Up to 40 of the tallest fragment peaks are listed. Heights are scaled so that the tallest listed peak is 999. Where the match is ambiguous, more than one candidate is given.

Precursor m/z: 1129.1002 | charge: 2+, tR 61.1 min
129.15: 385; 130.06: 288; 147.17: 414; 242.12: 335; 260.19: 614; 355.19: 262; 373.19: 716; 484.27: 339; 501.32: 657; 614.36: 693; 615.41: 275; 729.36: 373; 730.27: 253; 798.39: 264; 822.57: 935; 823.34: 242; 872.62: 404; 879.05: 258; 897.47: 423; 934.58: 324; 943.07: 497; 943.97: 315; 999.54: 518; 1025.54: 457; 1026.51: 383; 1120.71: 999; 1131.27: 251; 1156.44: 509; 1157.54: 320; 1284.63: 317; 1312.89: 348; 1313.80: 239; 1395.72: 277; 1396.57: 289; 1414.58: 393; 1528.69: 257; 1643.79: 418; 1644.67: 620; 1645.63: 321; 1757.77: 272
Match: IASLEQRVQMQEDDIQLLK 0.99
Mods: none | Theoretical neutral mass: 2256.1784 Da | Share of listed intensity explained: 68% | Backbone bonds with an ion: 12 of 18 | From protein: Echinoderm microtubule-associated protein-like 1 (Eml1, Q05BC3) | Protein positions: 38-56 | Taxon: Mus musculus | Residues the ladder does not order: I1-E5, Q6-R7, E12-D13
Annotation: y1-H2O = 129.15; y1 = 147.17; y2-H2O = 242.12; y2 = 260.19; y3-H2O = 355.19; y3 = 373.19; y4-NH3 = 484.27; y4 = 501.32; y5 = 614.36; y5+i = 615.41; y6 = 729.36; b7 = 798.39; b14²⁺ = 822.57; y14²⁺ = 872.62; b15²⁺ = 879.05; b8 = 897.47; b16²⁺ = 943.07; b17²⁺ = 999.54; b9 = 1025.54; b10 = 1156.44; b10+i = 1157.54; b11 = 1284.63; b12-H2O = 1395.72; b12-NH3 = 1396.57; b13 = 1528.69; b14 = 1643.79

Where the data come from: The proteins were cleaved with trypsin. MS instrument: Orbitrap Fusion | fragmentation: HCD. Fragment tolerance: 0.5 m/z.